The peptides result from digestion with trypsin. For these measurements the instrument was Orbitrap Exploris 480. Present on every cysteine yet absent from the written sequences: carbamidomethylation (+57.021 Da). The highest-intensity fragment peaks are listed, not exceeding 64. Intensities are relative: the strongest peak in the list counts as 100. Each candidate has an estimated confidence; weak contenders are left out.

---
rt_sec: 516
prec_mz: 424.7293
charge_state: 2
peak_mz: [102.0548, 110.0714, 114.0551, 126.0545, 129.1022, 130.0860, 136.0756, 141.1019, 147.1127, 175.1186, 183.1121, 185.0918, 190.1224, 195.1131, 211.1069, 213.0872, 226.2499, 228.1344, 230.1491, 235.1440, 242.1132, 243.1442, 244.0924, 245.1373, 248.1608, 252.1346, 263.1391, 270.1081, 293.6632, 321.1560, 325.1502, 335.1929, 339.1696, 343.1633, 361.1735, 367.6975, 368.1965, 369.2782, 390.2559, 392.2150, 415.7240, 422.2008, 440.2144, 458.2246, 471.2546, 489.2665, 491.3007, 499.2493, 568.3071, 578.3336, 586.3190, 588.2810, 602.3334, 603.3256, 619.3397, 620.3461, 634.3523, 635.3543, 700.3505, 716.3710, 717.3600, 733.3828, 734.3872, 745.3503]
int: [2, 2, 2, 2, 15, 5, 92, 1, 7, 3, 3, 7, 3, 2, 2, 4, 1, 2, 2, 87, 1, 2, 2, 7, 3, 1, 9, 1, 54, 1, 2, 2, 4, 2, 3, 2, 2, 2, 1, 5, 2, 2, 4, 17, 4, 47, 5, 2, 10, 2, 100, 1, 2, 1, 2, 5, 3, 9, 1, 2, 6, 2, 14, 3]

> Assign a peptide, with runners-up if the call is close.
YVPPGSTK
Reliability: very strong

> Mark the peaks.
- y6+, 586.3190
- immonium Y, 136.0756
- a2+, 235.1440
- y6++, 293.6632
- y5+, 489.2665
- y1-H2O+, 129.1022
- y6-H2O+, 568.3071
- b2+, 263.1391
- y1+, 147.1127
- y5++, 245.1373
- y4+, 392.2150
- y1-NH3+, 130.0860
- y5-H2O+, 471.2546
- internal PPGST, 440.2144
- y2+, 248.1608
- internal PGST, 343.1633
- p-H2O++, 415.7240
- y2-H2O+, 230.1491
- y3+, 335.1929
- internal PP, 195.1131
- internal PGS, 242.1132
- internal PPG, 252.1346